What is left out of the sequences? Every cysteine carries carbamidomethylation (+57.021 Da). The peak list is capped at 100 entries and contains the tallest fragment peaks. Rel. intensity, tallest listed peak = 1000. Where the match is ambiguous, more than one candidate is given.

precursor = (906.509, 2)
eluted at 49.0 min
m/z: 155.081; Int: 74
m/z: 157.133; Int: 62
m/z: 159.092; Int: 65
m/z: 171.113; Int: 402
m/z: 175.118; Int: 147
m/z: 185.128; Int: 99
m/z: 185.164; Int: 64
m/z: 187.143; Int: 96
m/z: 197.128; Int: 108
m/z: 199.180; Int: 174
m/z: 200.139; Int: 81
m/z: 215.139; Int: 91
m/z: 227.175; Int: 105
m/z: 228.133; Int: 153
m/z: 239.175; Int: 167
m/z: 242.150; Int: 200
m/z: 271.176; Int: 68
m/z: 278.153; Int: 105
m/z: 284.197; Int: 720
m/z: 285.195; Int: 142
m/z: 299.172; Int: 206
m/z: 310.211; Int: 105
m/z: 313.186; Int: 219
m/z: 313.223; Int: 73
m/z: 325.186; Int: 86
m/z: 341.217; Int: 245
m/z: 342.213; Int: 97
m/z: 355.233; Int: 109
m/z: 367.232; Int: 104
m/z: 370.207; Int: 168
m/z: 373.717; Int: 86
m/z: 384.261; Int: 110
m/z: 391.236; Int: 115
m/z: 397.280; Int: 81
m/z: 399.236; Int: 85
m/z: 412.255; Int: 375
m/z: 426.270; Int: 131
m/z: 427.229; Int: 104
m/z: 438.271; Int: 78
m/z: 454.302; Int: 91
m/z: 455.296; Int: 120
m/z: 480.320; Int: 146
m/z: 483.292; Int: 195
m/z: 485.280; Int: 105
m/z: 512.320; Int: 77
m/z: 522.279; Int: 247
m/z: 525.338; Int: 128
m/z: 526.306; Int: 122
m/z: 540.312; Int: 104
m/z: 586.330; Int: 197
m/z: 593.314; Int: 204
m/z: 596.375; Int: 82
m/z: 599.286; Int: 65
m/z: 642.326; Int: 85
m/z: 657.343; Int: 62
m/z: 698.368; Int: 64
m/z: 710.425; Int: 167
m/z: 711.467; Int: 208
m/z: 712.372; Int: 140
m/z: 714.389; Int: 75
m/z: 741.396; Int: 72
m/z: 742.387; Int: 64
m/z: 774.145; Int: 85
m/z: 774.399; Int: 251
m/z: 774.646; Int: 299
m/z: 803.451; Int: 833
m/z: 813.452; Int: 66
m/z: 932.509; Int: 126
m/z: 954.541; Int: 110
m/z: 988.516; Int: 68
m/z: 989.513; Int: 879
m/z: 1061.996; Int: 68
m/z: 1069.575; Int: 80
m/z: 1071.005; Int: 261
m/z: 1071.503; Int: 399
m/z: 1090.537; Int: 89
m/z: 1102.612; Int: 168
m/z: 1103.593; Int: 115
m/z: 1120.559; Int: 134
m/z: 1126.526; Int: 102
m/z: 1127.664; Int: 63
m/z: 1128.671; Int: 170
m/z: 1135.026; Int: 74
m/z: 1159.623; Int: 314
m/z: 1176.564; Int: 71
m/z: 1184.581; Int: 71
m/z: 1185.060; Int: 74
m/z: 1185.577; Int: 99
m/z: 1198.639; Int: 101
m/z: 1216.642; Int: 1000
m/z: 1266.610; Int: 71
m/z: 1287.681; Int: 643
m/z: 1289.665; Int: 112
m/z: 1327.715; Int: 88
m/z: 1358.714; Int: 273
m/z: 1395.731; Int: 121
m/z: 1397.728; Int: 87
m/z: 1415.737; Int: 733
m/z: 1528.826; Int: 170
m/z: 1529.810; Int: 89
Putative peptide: VAILGAAGGIGQ(deam)PLAMLMK [98%]
Molecular formula: C81H142N20O22S2; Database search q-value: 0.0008; Precursor neutral mass: 1811.003 Da; Residues the ladder does not order: V1-A2, G11-Q12, P13-L14, M18-K19
Labelled peaks: AI-CO internal (157.133) | b2 (171.113) | AI internal (185.128) | IL-CO internal (199.180) | IL internal (227.175) | GGI internal (228.133) | LGA internal (242.150) | y2 (278.153) | b3 (284.197) | AGGI internal (299.172) | LGAA internal (313.186) | AILG internal (355.233) | y3 (391.236) | b4 (397.280) | b5 (454.302) | y4 (522.279) | b6 (525.338) | PLAML internal (526.306) | y5 (593.314) | b7 (596.375) | PLAMLM internal (657.343) | b9 (710.425) | y7 (803.451) | y9 (989.513) | y11 (1159.623) | y12 (1216.642) | y13 (1287.681) | y14 (1358.714) | y15 (1415.737) | y16 (1528.826)

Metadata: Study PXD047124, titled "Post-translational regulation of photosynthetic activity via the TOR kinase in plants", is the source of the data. Species: Nicotiana benthamiana. Experimental condition: material: leaf; treatment: vehicle (DMSO). Proteins were subjected to digestion with trypsin. The measurements used Q Exactive as the mass spectrometer and HCD for fragmentation.